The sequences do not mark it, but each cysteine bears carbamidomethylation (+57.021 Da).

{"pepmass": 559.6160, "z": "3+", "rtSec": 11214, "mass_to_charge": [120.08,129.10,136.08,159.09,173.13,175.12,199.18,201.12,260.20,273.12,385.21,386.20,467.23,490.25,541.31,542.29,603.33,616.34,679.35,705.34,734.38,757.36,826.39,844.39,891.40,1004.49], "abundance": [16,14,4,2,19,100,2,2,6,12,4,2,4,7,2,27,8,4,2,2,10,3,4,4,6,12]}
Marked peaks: 260.20 [y2 +LK]; 490.25 [y4 +N[Deamidated]D]; 603.33 [y5 +I]; 734.38 [y6 +M]; 757.36 [b6]; 844.39 [b7 +S]; 129.10 [y1-H2O]; 826.39 [b7-H2O]; 159.09 [W immonium]
Best candidate: ARDLWDSVMIN[Deamidated]DLK [probable]
PTMs: deamidation on N11 | Formula: C73H117N19O24S | Calculated monoisotopic mass: 1675.8240 Da | Mass error: +1.3 ppm | Matched intensity: 21% | From protein: Ribonucleoside-diphosphate reductase (nrdA, Q88NM8) | Protein positions: 815-828 | Residues whose order the peaks leave open: A1-D6, N11-D12, L13-K14

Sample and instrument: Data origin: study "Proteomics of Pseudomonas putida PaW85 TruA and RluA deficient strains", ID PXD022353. Sample species: Pseudomonas putida KT2440. Experimental condition: strain: PaW85 (KT2440 isogenic); material: whole cells; genotype: wild type; medium: M9 glucose + casamino acids; time: mid-log phase. Digestion protease: trypsin. Spectrometer: LTQ Orbitrap XL.